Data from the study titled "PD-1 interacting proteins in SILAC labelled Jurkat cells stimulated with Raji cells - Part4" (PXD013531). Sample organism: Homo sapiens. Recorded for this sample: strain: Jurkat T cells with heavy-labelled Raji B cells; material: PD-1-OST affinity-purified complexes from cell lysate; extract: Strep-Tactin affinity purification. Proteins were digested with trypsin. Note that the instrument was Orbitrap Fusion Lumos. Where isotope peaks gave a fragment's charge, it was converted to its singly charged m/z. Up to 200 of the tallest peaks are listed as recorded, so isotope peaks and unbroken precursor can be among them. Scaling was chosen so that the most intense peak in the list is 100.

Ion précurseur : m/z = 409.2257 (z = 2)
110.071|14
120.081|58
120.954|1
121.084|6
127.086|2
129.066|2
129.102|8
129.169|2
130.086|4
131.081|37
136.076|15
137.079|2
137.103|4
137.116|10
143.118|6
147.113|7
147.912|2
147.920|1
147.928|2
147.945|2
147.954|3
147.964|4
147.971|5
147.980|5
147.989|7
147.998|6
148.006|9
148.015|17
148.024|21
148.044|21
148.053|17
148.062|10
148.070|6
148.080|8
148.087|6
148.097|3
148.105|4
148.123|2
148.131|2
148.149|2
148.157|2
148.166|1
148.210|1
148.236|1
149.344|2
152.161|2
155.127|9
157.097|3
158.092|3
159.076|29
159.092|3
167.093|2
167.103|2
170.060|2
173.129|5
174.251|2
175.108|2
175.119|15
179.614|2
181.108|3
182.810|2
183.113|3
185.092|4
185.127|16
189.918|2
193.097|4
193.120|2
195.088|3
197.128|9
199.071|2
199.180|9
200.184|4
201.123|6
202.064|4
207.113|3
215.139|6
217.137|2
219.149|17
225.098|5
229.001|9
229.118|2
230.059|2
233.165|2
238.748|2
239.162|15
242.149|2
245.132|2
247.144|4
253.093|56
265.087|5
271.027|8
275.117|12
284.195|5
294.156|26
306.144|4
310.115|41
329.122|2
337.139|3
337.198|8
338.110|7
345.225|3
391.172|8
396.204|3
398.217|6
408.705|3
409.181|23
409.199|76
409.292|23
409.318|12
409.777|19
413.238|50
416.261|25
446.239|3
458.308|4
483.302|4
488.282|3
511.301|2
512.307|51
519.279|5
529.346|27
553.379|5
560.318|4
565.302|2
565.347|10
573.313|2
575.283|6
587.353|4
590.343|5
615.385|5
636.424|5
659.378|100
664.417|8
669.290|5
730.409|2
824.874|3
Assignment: SAFVVER[+10.0083] - highly likely, 95%
PTMs: a heavy SILAC label on R7
Elemental formula: C30[13C]6H58N6[15N]4O11
Theoretical neutral mass: 816.4369 Da
Precursor error: -0.1 ppm
Protein match: Signal transducer and activator of transcription 3 (STAT3, P40763)
Position in protein: 319-325
Measured neutral mass: 816.437 Da
Residues the ladder does not order: V5-E6
Fragment annotation:
y1 185.127
y3 413.238
y4 512.307
y5 659.378
y6 730.409
b2 159.076
b3 306.144
a2 131.081
imm. F 120.081
imm. F iso1 121.084